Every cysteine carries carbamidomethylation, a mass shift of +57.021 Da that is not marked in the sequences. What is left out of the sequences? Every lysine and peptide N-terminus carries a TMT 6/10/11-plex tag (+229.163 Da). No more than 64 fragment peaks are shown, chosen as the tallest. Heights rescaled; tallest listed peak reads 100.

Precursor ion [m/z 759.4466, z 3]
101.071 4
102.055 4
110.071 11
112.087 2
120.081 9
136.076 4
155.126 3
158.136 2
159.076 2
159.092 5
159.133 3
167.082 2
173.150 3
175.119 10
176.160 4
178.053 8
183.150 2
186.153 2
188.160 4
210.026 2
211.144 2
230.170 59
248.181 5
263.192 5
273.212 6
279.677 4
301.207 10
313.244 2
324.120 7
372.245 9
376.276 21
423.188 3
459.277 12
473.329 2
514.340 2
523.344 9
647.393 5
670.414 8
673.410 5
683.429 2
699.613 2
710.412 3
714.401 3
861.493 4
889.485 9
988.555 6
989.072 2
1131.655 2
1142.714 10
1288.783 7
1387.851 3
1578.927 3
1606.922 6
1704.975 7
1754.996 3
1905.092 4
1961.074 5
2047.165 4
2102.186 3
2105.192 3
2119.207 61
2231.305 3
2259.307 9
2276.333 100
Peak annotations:
E immonium	102.055
F immonium	120.081
cleaved tag	230.170
a1	273.212
b1	301.207
b2	372.245
y1	376.276
b3	459.277
y4(2+)	514.340
y2	523.344
y3	670.414
b5	673.410
a7	861.493
b7	889.485
b8	988.555
y6	1288.783
y7	1387.851
a11	1578.927
b11	1606.922
y10	1704.975
y12	1905.092
precursor	2276.333
Sequence: AASITSEVFNKFFK (99%)
Modifications: only the fixed ones; Calculated monoisotopic mass: 2275.3185 Da; Error: -0.2 ppm; Cleavages seen: 11 of 13; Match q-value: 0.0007; Source protein: FACT complex subunit SPT16 (SUPT16H, Q9Y5B9); Location: 186-199; Protein's organism: Homo sapiens; Order not shown by the fragments: S6-E7, F9-N10

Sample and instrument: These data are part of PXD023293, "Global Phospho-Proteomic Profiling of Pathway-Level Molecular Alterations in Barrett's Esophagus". Sample from Homo sapiens. Sample details: material: esophageal biopsy; multiplexed: Barrett's esophagus, paired adjacent normal and non-Barrett's control biopsies. Proteolytic enzyme: trypsin. Run on Q Exactive HF-X. The peak lists were processed by MaxQuant, which moves fragments of known charge to their 1+ m/z.